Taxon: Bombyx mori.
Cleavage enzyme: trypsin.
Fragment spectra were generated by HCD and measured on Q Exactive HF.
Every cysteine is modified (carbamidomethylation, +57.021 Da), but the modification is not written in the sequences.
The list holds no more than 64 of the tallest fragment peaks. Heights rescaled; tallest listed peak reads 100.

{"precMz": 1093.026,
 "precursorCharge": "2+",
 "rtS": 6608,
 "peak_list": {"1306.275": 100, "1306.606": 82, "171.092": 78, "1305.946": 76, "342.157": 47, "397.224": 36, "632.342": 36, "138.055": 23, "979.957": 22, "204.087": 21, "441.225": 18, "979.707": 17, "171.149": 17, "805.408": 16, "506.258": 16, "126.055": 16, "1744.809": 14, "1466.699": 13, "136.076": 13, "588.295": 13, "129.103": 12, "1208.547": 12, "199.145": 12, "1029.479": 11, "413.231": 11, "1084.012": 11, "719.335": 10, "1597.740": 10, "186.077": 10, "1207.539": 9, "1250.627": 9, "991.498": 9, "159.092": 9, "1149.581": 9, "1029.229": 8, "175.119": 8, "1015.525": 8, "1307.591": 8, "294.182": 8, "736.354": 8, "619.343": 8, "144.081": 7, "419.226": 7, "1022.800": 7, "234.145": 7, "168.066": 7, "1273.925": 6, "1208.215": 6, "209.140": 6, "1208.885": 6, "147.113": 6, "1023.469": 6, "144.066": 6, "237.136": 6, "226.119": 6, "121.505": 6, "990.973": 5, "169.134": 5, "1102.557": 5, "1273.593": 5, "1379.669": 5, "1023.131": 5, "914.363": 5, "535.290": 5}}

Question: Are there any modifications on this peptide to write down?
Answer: Modifications to report: none.

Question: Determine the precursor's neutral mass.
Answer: 2184.037 Da, from (m/z − 1.00728) × 2.

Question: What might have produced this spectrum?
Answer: FGHVFMSETGTSVGEISGQSK (99%)

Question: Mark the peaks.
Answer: y1-H2O+ 129.103 | y1+ 147.113 | y2+ 234.145 | b3+ 342.157 | a4+ 413.231 | y4+ 419.226 | b4+ 441.225 | y5+ 506.258 | b5+ 588.295 | y6+ 619.343 | b6+ 719.335 | y8+ 805.408 | y19++ 990.973 | prec-H2O++ 1084.012 | y12+ 1149.581 | y13+ 1250.627 | y14+ 1379.669 | y15+ 1466.699 | y16+ 1597.740 | y17+ 1744.809

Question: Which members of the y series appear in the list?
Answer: y1, y2, y4, y5, y6, y8, y12, y13, y14, y15, y16, y17 and y19.

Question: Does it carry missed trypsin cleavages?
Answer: No.

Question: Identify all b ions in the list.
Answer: b3, b4, b5 and b6.

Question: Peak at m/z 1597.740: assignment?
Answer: The peak at m/z 1597.740 is assigned to y16+, which represents the last 16 residues (MSETGTSVGEISGQSK), charge 1+.